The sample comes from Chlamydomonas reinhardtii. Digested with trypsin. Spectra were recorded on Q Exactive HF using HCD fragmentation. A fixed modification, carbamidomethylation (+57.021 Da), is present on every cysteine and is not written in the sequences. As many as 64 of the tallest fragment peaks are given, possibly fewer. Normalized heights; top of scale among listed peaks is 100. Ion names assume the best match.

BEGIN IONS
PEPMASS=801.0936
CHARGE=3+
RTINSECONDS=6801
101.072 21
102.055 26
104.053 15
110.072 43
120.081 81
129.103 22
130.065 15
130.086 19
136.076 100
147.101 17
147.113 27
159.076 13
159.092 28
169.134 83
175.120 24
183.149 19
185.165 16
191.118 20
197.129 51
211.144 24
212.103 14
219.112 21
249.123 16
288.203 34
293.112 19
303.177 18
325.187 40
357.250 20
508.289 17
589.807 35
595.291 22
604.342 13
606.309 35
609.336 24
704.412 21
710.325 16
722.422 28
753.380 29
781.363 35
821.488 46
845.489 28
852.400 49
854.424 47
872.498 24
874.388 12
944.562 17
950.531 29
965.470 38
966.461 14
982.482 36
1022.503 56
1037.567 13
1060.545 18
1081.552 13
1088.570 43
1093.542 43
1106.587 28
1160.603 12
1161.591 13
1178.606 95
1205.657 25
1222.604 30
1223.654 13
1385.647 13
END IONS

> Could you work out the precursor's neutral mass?
Multiplying (m/z − 1.00728) by 3 gives a neutral mass of 2400.259 Da.

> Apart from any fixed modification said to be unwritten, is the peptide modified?
None to report.

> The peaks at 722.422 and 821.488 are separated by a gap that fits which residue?
Gap: 99.066 | Match: valine (V) | Residue mass: 99.068

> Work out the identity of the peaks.
* 147.113 = y1
* 606.309 = y6
* 753.380 = y7
* 854.424 = y8
* 982.482 = y9
* 1081.552 = y10
* 1178.606 = y11
* 589.807 = y11²⁺
* 159.076 = b2
* 508.289 = b5
* 609.336 = b6
* 722.422 = b7
* 821.488 = b8
* 950.531 = b9
* 1037.567 = b10
* 1223.654 = b12
* 129.103 = y1-H2O
* 130.086 = y1-NH3
* 1160.603 = y11-H2O
* 704.412 = b7-H2O
* 1106.587 = b11-H2O
* 1205.657 = b12-H2O
* 169.134 = internal-VP-CO
* 197.129 = internal-VP
* 249.123 = internal-TF
* 325.187 = internal-PVQ
* 101.072 = Q immonium
* 102.055 = E immonium
* 110.072 = H immonium
* 120.081 = F immonium

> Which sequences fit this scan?
ASVLHTLVESSVPVQTFGSDTVK, 99%